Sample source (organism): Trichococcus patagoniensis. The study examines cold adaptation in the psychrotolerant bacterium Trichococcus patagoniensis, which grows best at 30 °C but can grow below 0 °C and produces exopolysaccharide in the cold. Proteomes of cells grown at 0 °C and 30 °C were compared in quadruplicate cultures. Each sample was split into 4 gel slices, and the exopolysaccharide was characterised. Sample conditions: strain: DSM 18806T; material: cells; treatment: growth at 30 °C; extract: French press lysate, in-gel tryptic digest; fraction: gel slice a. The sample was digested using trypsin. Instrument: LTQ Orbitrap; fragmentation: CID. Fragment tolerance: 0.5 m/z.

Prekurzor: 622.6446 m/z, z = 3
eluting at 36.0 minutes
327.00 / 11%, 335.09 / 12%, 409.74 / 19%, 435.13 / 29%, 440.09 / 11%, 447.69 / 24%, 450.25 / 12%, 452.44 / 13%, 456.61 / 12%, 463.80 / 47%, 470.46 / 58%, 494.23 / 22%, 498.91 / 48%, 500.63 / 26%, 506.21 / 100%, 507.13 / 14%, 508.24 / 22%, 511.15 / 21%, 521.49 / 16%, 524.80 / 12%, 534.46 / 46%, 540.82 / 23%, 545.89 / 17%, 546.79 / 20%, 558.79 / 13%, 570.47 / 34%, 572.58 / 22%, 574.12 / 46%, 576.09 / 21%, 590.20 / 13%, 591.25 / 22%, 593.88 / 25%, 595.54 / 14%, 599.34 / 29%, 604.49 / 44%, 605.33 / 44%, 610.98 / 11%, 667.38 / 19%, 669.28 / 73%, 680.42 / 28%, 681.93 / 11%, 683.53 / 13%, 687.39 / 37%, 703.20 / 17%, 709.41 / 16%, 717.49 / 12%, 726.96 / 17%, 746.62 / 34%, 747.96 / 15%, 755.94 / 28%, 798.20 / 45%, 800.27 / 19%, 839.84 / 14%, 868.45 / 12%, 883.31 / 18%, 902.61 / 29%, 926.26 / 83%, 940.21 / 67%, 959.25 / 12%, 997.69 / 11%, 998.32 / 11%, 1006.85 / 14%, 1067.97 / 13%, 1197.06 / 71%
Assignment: M(ox)LIAELPGVGAEYPM(ox)SR - 99%
Modifications: oxidation on M1 and oxidation on M15; Precursor error: +3.0 ppm; Matched intensity: 45%; Backbone bonds with an ion: 8 of 16; Source protein: Aldehyde-alcohol dehydrogenase (C8U37_1337, A0A2T5I843); Position in protein: 332-348; Protein's organism: Trichococcus patagoniensis; Measured neutral mass: 1864.912 Da; Residues the ladder does not order: M1-I3, A4-E5, P7-V9, P14-R17
Peaks accounted for: 506.21 [y4] | 669.28 [y5 +Y] | 798.20 [y6 +E] | 435.13 [y7++ +A] | 926.26 [y8 +G] | 463.80 [y8++] | 746.62 [y14++] | 574.12 [b5] | 687.39 [b6 +L] | 940.21 [b9 +PGV] | 470.46 [b9++] | 498.91 [b10++ +G] | 534.46 [b11++ +A] | 599.34 [b12++ +E] | 590.20 [y11++ or b12-H2O++] | 507.13 [y4 isotope]